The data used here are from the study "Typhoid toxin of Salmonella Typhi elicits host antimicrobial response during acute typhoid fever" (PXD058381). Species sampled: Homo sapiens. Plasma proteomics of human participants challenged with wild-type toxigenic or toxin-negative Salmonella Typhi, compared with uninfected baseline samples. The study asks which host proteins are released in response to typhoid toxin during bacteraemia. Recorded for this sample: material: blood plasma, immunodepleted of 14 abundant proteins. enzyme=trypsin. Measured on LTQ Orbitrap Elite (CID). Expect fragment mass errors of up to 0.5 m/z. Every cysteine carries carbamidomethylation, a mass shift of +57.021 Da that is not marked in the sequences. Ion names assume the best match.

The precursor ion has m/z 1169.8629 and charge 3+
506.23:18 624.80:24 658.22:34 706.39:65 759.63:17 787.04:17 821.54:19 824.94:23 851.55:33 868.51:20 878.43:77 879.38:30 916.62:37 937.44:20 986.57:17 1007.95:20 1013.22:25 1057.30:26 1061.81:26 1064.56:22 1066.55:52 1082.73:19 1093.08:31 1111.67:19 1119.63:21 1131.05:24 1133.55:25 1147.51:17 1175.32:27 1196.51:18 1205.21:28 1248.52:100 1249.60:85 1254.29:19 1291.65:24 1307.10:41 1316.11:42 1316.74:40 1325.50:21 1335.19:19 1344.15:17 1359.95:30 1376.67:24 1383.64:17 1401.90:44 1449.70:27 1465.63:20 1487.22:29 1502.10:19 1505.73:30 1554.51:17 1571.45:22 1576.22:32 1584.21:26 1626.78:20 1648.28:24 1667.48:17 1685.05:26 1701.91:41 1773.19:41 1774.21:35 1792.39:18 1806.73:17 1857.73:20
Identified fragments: 706.39 = y6, 821.54 = y7 +D, 878.43 = y8 +G, 1064.56 = y10 +GE, 1248.52 = y12 +SP, 624.80 = y12 2+, 1376.67 = y13 +Q, 1505.73 = y14 +E, 868.51 = y16 2+ +TE, 1806.73 = y17 +A, 1082.73 = y20 2+ +MLL, 1502.10 = y27 2+, 506.23 = b4, 1701.91 = b14, 851.55 = b14 2+, 937.44 = b16 2+ +AT, 1066.55 = b18 2+ +EE, 1344.15 = b24 2+, 1401.90 = b25 2+ +D, 1487.22 = b27 2+ +GN, 1667.48 = b30 2+ +CVT, 1335.19 = b24-H2O 2+, 879.38 = y8 isotope, 1249.60 = y12 isotope
Candidates, best first:
- DKVYPGEQYTYMLLATEEQSPGEGDGNCVTR - almost certain, 98%
Monoisotopic mass: 3506.5606 Da
Share of listed intensity explained: 45%
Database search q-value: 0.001
Protein match: Ceruloplasmin (CP, P00450)
Measured neutral mass: 3506.567 Da
Termini: one end was not made by the enzyme